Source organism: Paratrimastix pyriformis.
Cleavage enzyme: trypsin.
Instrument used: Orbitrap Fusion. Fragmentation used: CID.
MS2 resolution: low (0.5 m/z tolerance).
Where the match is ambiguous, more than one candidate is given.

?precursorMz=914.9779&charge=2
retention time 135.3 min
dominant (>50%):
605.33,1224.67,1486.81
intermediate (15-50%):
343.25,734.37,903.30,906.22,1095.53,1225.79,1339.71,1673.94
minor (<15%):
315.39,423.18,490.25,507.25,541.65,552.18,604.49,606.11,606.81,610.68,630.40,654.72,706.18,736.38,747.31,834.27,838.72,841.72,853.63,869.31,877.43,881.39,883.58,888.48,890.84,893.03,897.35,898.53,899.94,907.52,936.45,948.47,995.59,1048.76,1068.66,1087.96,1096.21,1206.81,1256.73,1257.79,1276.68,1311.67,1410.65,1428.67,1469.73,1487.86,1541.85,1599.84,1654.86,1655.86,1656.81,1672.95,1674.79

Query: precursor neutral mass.
1827.941 Da, found by subtracting 1.00728 from the m/z and multiplying the difference by 2.

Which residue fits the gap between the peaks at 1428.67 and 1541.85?
For a gap of 113.18, the match is leucine or isoleucine (L/I), with residue mass 113.08.

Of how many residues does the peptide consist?
It contains 13 residues.

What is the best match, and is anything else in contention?
[+229.1629]-IFDEFNSC[+57.0215]SVLLR
Estimated probability: 0.99

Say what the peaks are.
y10 1224.67
b3 605.33
y12 1486.81
p-H2O^2 906.22
b4 734.37
y9 1095.53
y10 iso1 1225.79
y11 1339.71
b1 343.25
b5 881.39
b11 1541.85
b2 490.25
y8 948.47
b12 1654.86
y7 834.27
b6 995.59
b10 1428.67
a1 315.39
y6 747.31
y12 iso1 1487.86
b10-H2O 1410.65
b9-H2O 1311.67
b12 iso1 1655.86
y12-NH3 1469.73
a5 853.63